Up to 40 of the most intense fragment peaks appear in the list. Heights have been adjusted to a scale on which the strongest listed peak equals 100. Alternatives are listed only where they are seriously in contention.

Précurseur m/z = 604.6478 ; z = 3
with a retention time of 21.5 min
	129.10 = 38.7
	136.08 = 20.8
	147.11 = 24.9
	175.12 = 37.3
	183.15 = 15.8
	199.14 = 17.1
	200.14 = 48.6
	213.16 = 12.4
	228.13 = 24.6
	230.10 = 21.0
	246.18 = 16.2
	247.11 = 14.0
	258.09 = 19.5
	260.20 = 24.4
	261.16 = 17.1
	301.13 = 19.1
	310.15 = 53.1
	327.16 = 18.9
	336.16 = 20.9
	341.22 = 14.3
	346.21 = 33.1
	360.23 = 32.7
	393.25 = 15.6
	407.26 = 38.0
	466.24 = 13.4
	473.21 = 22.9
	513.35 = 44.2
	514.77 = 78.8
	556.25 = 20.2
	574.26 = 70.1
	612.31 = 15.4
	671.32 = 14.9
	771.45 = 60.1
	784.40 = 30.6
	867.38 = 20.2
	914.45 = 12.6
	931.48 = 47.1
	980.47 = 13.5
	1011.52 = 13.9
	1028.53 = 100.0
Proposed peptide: TAHYTPLPC(cam)GSNPLKR
Confidence in the match: very strong
Not ruled out: none
Matched intensity: 67%
Bond coverage: 9 of 15
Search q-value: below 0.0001
Precursor neutral mass: 1810.922 Da
Identified fragments: {"136.08": "imm(Y)", "175.12": "y1", "200.14": "y3-NH3^2", "230.10": "PC(cam)-CO internal", "258.09": "PC(cam) internal", "301.13": "HY internal", "310.15": "b3", "327.16": "b6-H2O^2", "336.16": "b6^2", "466.24": "y8^2", "473.21": "b4", "513.35": "y4", "514.77": "y9^2", "556.25": "b5-H2O", "574.26": "b5", "671.32": "b6", "771.45": "y7", "784.40": "b7", "914.45": "y8-NH3", "931.48": "y8", "1011.52": "y9-NH3", "1028.53": "y9"}

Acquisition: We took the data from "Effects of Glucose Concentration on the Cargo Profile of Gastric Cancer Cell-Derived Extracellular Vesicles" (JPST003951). Organism(s): Mus musculus. Recorded for this sample: strain: GAN-KP gastric cancer cells; material: extracellular vesicles from conditioned medium. The proteins were cleaved with trypsin. Acquisition instrument: Q Exactive.